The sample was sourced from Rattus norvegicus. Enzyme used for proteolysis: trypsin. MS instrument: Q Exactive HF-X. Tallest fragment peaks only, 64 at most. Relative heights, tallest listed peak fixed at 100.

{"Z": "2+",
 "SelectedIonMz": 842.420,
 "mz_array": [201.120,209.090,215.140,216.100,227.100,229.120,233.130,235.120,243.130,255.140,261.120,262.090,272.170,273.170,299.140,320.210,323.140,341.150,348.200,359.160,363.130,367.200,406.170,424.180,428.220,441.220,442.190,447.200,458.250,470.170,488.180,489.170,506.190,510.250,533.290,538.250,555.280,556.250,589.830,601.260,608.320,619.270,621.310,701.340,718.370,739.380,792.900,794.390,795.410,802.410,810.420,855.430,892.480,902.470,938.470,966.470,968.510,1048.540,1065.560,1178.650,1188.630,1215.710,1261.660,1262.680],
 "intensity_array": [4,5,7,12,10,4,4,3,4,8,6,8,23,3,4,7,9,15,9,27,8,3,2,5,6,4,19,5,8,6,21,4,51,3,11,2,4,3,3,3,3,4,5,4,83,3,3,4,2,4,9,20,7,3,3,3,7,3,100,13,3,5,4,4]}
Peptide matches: {"(ac)-TTNM(ox)LPLHPYWPR": "high, 99%"}
Mods: acetylation on the N-terminus and oxidation on M4 | Species: Rattus norvegicus | Residues the ladder does not order: T1-N3, P12-R13
Explained peaks:
216.100  int TN
227.100  b2-H2O
235.120  int HP
272.170  y2
341.150  b3-H2O
348.200  int PLH
359.160  b3
428.220  y6^2
441.220  y3-NH3
442.190  b4-CH4SO
447.200  int PYW
458.250  y3
488.180  b4-H2O
489.170  b4-NH3
506.190  b4
533.290  y8^2
555.280  b5-CH4SO
589.830  y9^2
601.260  b5-H2O
608.320  int PLHPY
619.270  b5
621.310  y4
701.340  y5-NH3
718.370  y5
810.420  p-CH4SO^2
855.430  y6
902.470  b8-CH4SO
938.470  a8
966.470  b8
968.510  y7
1048.540  y8-NH3
1065.560  y8
1178.650  y9